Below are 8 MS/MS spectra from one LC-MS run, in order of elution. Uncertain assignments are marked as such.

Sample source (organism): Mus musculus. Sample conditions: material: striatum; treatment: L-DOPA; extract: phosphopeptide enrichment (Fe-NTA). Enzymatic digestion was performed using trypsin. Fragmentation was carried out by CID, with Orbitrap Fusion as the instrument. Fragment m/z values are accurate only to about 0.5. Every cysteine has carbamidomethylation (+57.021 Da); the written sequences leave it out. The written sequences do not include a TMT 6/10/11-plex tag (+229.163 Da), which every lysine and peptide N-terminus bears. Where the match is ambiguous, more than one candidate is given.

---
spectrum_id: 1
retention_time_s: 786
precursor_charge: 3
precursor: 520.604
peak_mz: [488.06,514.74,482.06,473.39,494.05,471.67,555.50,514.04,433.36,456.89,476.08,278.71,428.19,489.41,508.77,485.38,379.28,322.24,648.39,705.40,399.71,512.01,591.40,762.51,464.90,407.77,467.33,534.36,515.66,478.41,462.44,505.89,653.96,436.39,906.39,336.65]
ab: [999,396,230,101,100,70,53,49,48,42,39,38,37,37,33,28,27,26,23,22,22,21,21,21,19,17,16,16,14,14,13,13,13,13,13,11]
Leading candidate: RTS(+79.97)SGGGGGTGK (0.60); RT(+79.97)SSGGGGGTGK (0.30); RTSS(+79.97)GGGGGTGK (0.05)
Peak annotations under the best match: [(278.71, "b3-H3PO4++"), (322.24, "b4-H3PO4++"), (379.28, "b6-H3PO4++"), (399.71, "b5++"), (428.19, "b6++"), (433.36, "y2+"), (456.89, "b7++"), (485.38, "b8++"), (488.06, "precursor-H3PO4+++"), (514.74, "precursor-H2O+++"), (591.40, "y4+"), (648.39, "y5+"), (705.40, "y6+"), (762.51, "y7+")]

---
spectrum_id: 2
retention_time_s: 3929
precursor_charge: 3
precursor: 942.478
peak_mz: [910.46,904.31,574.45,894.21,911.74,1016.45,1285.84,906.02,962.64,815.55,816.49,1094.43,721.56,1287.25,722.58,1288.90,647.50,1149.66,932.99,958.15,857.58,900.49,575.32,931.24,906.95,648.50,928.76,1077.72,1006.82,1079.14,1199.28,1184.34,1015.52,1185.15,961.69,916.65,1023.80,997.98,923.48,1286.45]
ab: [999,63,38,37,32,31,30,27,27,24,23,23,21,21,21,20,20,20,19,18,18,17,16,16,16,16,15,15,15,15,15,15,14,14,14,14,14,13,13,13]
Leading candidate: SDAAPAASDS(+79.97)KPSSAEPAPSSK (0.40); SDAAPAAS(+79.97)DSKPSSAEPAPSSK (0.35); SDAAPAASDSKPSS(+79.97)AEPAPSSK (0.10); SDAAPAASDSKPS(+79.97)SAEPAPSSK (0.05)
Peak annotations under the best match: [(574.45, "b4+"), (575.32, "b4+ iso1"), (721.56, "b11-H3PO4++"), (815.55, "y6+")]

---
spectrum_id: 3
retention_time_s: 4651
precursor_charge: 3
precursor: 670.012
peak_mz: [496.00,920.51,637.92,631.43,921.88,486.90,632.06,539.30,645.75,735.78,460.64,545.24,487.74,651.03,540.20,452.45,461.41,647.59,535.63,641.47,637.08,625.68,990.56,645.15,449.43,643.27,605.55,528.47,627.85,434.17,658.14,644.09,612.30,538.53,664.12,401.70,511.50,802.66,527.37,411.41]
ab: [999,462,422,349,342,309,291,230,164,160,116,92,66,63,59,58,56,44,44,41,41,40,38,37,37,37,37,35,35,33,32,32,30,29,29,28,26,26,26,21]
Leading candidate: ATHPPS(+79.97)STPPNPLLNR (0.60); ATHPPSS(+79.97)TPPNPLLNR (0.15); ATHPPSST(+79.97)PPNPLLNR (0.10)
Peak annotations under the best match: [(401.70, "b6-H3PO4++"), (460.64, "y8++"), (496.00, "b8-H3PO4++"), (539.30, "b3+"), (540.20, "b3+ iso1"), (545.24, "b8++"), (612.30, "y5+"), (735.78, "y13++"), (920.51, "y8+"), (990.56, "b8-H3PO4+")]

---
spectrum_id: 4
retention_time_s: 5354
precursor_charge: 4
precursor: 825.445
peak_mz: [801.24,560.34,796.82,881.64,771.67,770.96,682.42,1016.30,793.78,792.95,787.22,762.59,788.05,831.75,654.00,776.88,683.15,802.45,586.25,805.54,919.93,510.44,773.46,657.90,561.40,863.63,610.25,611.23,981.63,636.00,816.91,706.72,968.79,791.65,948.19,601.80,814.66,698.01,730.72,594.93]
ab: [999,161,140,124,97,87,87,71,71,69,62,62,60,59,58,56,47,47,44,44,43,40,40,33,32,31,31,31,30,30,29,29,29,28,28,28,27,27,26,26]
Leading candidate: DKTESVTSGPLSPEGSPSKS(+79.97)PSK (0.45); DKTESVTSGPLSPEGS(+79.97)PSKSPSK (0.45); DKTESVTSGPLSPEGSPS(+79.97)KSPSK (0.10)
Peak annotations under the best match: [(560.34, "y3+"), (561.40, "y3+ iso1"), (682.42, "b9++"), (770.96, "y11-H3PO4++"), (771.67, "y10++"), (801.24, "precursor-H3PO4++++"), (863.63, "y12++")]

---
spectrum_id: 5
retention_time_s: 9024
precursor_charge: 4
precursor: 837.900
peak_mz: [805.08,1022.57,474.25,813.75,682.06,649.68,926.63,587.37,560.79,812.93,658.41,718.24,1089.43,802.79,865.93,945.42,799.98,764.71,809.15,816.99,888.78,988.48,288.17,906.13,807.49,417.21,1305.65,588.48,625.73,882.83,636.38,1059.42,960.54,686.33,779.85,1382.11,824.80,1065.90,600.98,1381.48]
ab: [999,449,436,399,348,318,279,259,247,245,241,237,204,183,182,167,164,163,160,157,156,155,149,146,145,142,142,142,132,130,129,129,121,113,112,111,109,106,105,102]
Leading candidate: AVQHLQTISNLS(+79.97)ENQASEEEDELGELR (0.45); AVQHLQTIS(+79.97)NLSENQASEEEDELGELR (0.30); AVQHLQT(+79.97)ISNLSENQASEEEDELGELR (0.10)
Peak annotations under the best match: [(288.17, "y2+"), (417.21, "y3+"), (474.25, "y4+"), (560.79, "b8++"), (587.37, "y5+"), (813.75, "precursor-H3PO4++++"), (816.99, "b13-H3PO4++"), (865.93, "b13++"), (960.54, "y8+"), (1022.57, "b16++"), (1065.90, "b17++ or y19-H3PO4++"), (1089.43, "y9+"), (1305.65, "y11+"), (1382.11, "b22++")]

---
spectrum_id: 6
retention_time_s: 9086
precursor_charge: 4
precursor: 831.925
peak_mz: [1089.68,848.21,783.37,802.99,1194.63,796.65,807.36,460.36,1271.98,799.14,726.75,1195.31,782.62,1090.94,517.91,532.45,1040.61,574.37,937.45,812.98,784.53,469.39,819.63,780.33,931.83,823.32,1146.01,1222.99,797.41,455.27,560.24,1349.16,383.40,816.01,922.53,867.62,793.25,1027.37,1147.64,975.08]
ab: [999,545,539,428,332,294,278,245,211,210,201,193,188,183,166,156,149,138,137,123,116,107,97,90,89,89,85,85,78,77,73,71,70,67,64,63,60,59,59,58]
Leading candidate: STGGPPGPGPLPGPQGLS(+79.97)SSSGSRELLGAELR (0.20); STGGPPGPGPLPGPQGLSSS(+79.97)SGSRELLGAELR (0.15); STGGPPGPGPLPGPQGLSSSSGS(+79.97)RELLGAELR (0.15); STGGPPGPGPLPGPQGLSSSS(+79.97)GSRELLGAELR (0.15)
Peak annotations under the best match: [(469.39, "b9++"), (517.91, "b10++"), (532.45, "b4+"), (574.37, "b11++"), (783.37, "b7+"), (784.53, "b7+ iso1"), (816.01, "y24+++"), (848.21, "y25+++"), (937.45, "b9+"), (1040.61, "y21-H3PO4++"), (1089.68, "y21++"), (1146.01, "y22++ or y23-H3PO4++"), (1147.64, "b11+"), (1194.63, "y23++"), (1222.99, "y25-H3PO4++ or y24++"), (1271.98, "y25++"), (1349.16, "y27++")]

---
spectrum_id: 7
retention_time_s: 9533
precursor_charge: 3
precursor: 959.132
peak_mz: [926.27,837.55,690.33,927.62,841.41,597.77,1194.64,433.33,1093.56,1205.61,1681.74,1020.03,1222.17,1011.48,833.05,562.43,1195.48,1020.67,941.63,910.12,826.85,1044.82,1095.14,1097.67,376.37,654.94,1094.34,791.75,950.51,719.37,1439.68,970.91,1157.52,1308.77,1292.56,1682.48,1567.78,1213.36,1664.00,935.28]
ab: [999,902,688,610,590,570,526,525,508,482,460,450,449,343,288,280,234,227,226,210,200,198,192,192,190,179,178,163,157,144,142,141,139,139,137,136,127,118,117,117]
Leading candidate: T(+79.97)PTEEGTPTSEQNPFLFQEGK (0.55); TPTEEGT(+79.97)PTSEQNPFLFQEGK (0.30); TPT(+79.97)EEGTPTSEQNPFLFQEGK (0.15)
Peak annotations under the best match: [(376.37, "y1+"), (433.33, "y2+"), (562.43, "y3+"), (597.77, "y8++"), (654.94, "y9++"), (690.33, "y4+"), (719.37, "y10++"), (826.85, "y12++"), (837.55, "y5+"), (841.41, "b13++"), (926.27, "y14++"), (927.62, "b7-H3PO4+"), (950.51, "y6+"), (970.91, "b16-H3PO4++"), (1020.03, "b16++"), (1044.82, "b17-H3PO4++"), (1093.56, "b17++"), (1097.67, "y7+"), (1157.52, "b18++"), (1194.64, "y8+"), (1195.48, "y8+ iso1"), (1205.61, "b9-H2O+"), (1213.36, "b19-H2O++"), (1222.17, "b19++"), (1292.56, "b10-H2O+"), (1308.77, "y9+"), (1439.68, "b11+"), (1567.78, "b12+"), (1681.74, "b13+")]

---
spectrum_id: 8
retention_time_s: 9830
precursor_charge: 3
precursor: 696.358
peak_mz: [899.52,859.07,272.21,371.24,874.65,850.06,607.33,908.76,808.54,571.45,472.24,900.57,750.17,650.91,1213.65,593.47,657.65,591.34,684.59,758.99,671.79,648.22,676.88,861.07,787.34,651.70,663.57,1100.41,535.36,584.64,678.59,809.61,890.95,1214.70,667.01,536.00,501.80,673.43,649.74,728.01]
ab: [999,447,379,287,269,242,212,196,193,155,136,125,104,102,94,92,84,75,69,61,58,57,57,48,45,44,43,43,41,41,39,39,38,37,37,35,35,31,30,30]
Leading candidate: ITFTPSS(+79.97)GISSEVTVPR (0.35); ITFTPS(+79.97)SGISSEVTVPR (0.30); ITFT(+79.97)PSSGISSEVTVPR (0.30)
Peak annotations under the best match: [(272.21, "y2+"), (371.24, "y3+"), (472.24, "y4+"), (501.80, "b8-H3PO4++"), (571.45, "y5+"), (591.34, "b3+"), (607.33, "b9++"), (650.91, "b10++"), (750.17, "b12-H2O++"), (758.99, "b12++"), (787.34, "y7+"), (808.54, "b13++"), (850.06, "b14-H2O++"), (859.07, "b14++"), (874.65, "y8+"), (899.52, "b15-H2O++"), (908.76, "b15++"), (1100.41, "b8+"), (1213.65, "b9+"), (1214.70, "b9+ iso1")]